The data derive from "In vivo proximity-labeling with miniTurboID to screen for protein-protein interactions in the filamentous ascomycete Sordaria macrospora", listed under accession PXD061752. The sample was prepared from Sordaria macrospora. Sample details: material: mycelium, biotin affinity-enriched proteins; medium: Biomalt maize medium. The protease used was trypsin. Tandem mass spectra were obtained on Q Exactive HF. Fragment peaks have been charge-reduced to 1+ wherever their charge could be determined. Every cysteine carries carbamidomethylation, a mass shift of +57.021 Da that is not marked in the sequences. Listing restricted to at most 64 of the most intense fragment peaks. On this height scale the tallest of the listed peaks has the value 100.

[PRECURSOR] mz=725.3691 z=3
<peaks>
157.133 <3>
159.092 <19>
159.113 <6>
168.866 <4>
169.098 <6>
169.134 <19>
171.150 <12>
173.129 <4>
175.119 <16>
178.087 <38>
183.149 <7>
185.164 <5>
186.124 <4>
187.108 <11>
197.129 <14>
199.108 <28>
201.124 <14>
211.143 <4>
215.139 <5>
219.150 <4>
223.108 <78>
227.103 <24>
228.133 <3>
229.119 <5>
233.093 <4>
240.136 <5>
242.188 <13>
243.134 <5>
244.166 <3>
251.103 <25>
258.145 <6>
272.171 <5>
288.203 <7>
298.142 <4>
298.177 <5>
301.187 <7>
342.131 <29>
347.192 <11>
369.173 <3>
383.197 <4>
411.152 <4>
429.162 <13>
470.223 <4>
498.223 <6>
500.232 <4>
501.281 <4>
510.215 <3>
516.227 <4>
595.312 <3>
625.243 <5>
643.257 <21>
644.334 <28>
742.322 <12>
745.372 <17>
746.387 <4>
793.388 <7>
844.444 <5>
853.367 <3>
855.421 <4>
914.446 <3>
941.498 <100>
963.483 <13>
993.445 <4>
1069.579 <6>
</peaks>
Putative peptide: YSPEDSVDVLKPVTPAEAEK
Estimated probability: 0.90
Other candidates: n/a
PTMs: none; Calculated mass: 2173.0790 Da; Precursor error: +3.0 ppm; Share of listed intensity explained: 49%; Bonds covered: 7 of 19; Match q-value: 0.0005; Taxon: Sordaria macrospora
Assigned peaks:
<peaks>
157.133 <3> <?>
159.092 <19> <?>
159.113 <6> <?>
168.866 <4> <?>
169.098 <6> <?>
169.134 <19> <?>
171.150 <12> <?>
173.129 <4> <?>
175.119 <16> <?>
178.087 <38> <?>
183.149 <7> <?>
185.164 <5> <?>
186.124 <4> <?>
187.108 <11> <?>
197.129 <14> <?>
199.108 <28> <?>
201.124 <14> <?>
211.143 <4> <?>
215.139 <5> <?>
219.150 <4> <?>
223.108 <78> <a2>
227.103 <24> <?>
228.133 <3> <?>
229.119 <5> <?>
233.093 <4> <b2-H2O>
240.136 <5> <?>
242.188 <13> <?>
243.134 <5> <?>
244.166 <3> <?>
251.103 <25> <b2>
258.145 <6> <y2-H2O>
272.171 <5> <?>
288.203 <7> <?>
298.142 <4> <internal PAE>
298.177 <5> <internal PVT>
301.187 <7> <?>
342.131 <29> <internal PED>
347.192 <11> <y3>
369.173 <3> <?>
383.197 <4> <?>
411.152 <4> <?>
429.162 <13> <internal SPED>
470.223 <4> <?>
498.223 <6> <internal PAEAE>
500.232 <4> <?>
501.281 <4> <?>
510.215 <3> <?>
516.227 <4> <?>
595.312 <3> <internal PVTPAE>
625.243 <5> <?>
643.257 <21> <internal PEDSVD>
644.334 <28> <y6>
742.322 <12> <?>
745.372 <17> <y7>
746.387 <4> <?>
793.388 <7> <?>
844.444 <5> <y8>
853.367 <3> <?>
855.421 <4> <?>
914.446 <3> <b17(2+)>
941.498 <100> <y9>
963.483 <13> <?>
993.445 <4> <?>
1069.579 <6> <y10>
</peaks>